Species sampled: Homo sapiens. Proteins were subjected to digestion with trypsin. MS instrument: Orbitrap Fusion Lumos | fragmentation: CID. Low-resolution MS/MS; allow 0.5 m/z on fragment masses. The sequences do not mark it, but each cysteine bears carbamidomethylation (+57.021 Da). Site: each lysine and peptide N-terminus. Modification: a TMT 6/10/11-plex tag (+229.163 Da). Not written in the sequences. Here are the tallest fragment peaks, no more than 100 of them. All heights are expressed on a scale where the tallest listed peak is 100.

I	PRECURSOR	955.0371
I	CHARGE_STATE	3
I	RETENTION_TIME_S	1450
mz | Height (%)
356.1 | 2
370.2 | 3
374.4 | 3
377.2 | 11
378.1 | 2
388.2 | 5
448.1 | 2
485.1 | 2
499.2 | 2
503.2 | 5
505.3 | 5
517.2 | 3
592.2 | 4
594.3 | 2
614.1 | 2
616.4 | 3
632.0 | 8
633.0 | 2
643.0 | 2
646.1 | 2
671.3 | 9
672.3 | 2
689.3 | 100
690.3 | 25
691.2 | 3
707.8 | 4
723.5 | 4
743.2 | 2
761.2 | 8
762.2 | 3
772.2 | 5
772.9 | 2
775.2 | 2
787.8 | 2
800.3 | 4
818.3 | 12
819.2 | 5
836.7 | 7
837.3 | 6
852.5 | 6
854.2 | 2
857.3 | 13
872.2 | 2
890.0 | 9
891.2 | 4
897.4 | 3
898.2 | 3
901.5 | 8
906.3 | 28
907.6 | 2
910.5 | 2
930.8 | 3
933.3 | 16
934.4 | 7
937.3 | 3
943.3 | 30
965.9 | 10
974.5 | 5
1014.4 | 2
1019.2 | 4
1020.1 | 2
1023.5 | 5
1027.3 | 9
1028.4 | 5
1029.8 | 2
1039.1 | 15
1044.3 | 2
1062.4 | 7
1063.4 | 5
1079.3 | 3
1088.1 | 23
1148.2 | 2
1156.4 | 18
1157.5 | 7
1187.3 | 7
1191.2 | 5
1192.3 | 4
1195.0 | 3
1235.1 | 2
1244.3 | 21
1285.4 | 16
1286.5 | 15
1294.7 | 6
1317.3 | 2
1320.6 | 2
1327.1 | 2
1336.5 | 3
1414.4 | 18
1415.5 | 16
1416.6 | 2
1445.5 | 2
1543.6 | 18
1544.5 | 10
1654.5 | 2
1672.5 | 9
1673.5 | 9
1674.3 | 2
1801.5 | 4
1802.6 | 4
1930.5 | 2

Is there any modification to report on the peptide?
Yes, record phosphorylation on S4.

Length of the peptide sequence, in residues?
Residue count: 22.

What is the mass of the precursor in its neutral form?
2862.089 Da. Working: subtract the proton mass 1.00728 from the m/z, then multiply by 3.

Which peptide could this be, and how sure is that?
EQES[Phospho]DEEEEEEEEDEPSGATTR
Match confidence: 0.99

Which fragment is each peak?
[(377.2, "y3"), (378.1, "y3 13C"), (505.3, "y5"), (592.2, "y6"), (616.4, "b3"), (671.3, "y7-H2O"), (689.3, "y7"), (690.3, "y7 13C"), (787.8, "b11-H3PO4^2"), (818.3, "y8"), (819.2, "y8 13C"), (836.7, "b11^2"), (852.5, "b12-H3PO4^2"), (898.2, "b5"), (901.5, "b12^2"), (933.3, "y9"), (934.4, "y9 13C"), (965.9, "b13^2"), (1014.4, "b14-H2O^2"), (1023.5, "b14^2"), (1027.3, "b6"), (1028.4, "b6 13C"), (1039.1, "b15-H3PO4^2"), (1062.4, "y10"), (1063.4, "y10 13C"), (1088.1, "b15^2"), (1156.4, "b7"), (1157.5, "b7 13C"), (1195.0, "b19-H3PO4^2"), (1285.4, "b8"), (1286.5, "b8 13C"), (1320.6, "y12"), (1414.4, "b9"), (1415.5, "b9 13C"), (1445.5, "b10-H3PO4"), (1543.6, "b10"), (1544.5, "b10 13C"), (1672.5, "b11"), (1673.5, "b11 13C"), (1801.5, "b12"), (1802.6, "b12 13C"), (1930.5, "b13")]